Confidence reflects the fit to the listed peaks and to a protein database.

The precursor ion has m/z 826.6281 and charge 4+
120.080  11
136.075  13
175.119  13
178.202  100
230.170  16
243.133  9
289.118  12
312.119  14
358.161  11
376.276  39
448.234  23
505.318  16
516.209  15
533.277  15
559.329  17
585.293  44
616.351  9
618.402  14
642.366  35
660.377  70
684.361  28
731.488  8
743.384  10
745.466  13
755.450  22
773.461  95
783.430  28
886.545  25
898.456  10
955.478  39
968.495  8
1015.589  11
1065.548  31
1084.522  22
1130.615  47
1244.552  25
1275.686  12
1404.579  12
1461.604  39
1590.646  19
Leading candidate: [TMT6plex]-DLTTLLEDVSSM[Oxidation]YEGC[Carbamidomethyl]C[Carbamidomethyl]EGDVVHC[Carbamidomethyl]IR
Estimated confidence: 0.99
Mods: a TMT 6/10/11-plex tag on the N-terminus, oxidation on M12, carbamidomethylation on C16, carbamidomethylation on C17 and carbamidomethylation on C24
Bond coverage: 18 of 25
Protein match: Afamin (Afm, O89020)
Residues: 254-279
Marked peaks: y1 175.12, y3 448.23, y4 585.29, y5 684.36, y6 783.43, y7 898.46, y8 955.48, y9 1084.52, y10 1244.55, y11 1404.58, y12 1461.60, y13 1590.65, b3 559.33, b4 660.38, b5 773.46, b6 886.55, b7 1015.59, b8 1130.62, b4-H2O 642.37, b5-H2O 755.45, a5 745.47, internal LE 243.13, internal LED 358.16, immonium Y 136.08, cleaved tag 230.17

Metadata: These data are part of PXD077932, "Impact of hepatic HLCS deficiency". Sample source (organism): Mus musculus. Conditions of this sample: run type: fraction series; material: liver; genotype: Hlcs floxed; time: 24 h fasted; tmt mix: eGFP-injected control and iCre-injected Hlcs liver knockout; fraction: 1. The peptides come from proteins digested with trypsin. Acquired on Orbitrap Fusion Lumos with HCD.